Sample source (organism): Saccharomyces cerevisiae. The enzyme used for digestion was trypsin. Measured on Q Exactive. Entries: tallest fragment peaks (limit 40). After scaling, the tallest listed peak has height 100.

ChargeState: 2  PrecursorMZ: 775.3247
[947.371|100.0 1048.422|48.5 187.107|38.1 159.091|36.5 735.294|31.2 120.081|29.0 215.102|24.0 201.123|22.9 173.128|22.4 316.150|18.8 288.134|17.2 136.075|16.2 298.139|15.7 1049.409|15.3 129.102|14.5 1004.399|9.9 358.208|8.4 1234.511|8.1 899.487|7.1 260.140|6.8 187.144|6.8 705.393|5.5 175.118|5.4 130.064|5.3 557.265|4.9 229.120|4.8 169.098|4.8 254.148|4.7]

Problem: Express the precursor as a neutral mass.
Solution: 1548.635 Da. Working: subtract the proton mass 1.00728 from the m/z, then multiply by 2.

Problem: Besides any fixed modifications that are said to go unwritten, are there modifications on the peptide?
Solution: Yes, this peptide has methylthio (MMTS) blocking on C10.

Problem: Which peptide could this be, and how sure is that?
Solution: {"DVTWTPDYFC[Methylthio]TR": "99%"}

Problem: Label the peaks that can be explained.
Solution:
120.081 immonium F
136.075 immonium Y
159.091 immonium W
173.128 int. VT-28
175.118 y1
187.107 a2
201.123 int. VT
215.102 b2
260.140 int. TW-28
288.134 int. TW
298.139 b3-18
316.150 b3
735.294 y5
947.371 y7
1048.422 y8
1234.511 y9

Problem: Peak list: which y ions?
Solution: y1, y5, y7, y8 and y9.